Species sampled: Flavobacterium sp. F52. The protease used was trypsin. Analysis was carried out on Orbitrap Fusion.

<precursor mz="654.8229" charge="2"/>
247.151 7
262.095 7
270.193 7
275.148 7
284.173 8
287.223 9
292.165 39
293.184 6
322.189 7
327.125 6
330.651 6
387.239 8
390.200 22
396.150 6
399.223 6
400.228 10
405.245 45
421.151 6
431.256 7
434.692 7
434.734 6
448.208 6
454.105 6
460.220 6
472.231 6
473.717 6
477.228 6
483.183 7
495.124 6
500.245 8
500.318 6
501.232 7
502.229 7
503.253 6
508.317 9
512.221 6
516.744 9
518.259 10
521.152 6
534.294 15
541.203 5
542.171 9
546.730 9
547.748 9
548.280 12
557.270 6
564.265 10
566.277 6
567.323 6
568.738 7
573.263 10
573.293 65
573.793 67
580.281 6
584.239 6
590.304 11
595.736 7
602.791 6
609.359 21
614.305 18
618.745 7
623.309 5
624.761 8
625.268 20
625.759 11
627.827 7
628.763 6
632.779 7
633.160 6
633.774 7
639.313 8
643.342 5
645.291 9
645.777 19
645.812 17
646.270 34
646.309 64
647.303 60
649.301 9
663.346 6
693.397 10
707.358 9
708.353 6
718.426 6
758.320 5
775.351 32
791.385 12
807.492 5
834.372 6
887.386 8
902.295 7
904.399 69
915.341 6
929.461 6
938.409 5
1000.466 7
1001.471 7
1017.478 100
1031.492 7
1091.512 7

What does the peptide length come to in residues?
It has 11 residues.

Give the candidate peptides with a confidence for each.
YKIEQEQGDAK (99%)

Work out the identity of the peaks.
292.165 [b2] | 387.239 [b3-H2O] | 390.200 [y4] | 405.245 [b3] | 500.245 [y5-H2O] | 501.232 [y5-NH3] | 518.259 [y5] | 534.294 [b4] | 573.263 [b10-NH3 2+] | 573.293 [y10 2+] | 573.793 [y10 2+ M+1] | 645.812 [p-H2O 2+] | 646.309 [p-NH3 2+] | 647.303 [y6] | 758.320 [y7-NH3] | 775.351 [y7] | 791.385 [b6] | 887.386 [y8-NH3] | 904.399 [y8] | 1000.466 [y9-NH3] | 1001.471 [y9-NH3 M+1] | 1017.478 [y9] | 1091.512 [b9]

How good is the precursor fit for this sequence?
The calculated value is m/z 654.8251, and the resulting error is -3.4 ppm.

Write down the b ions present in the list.
b2, b3, b4, b6 and b9.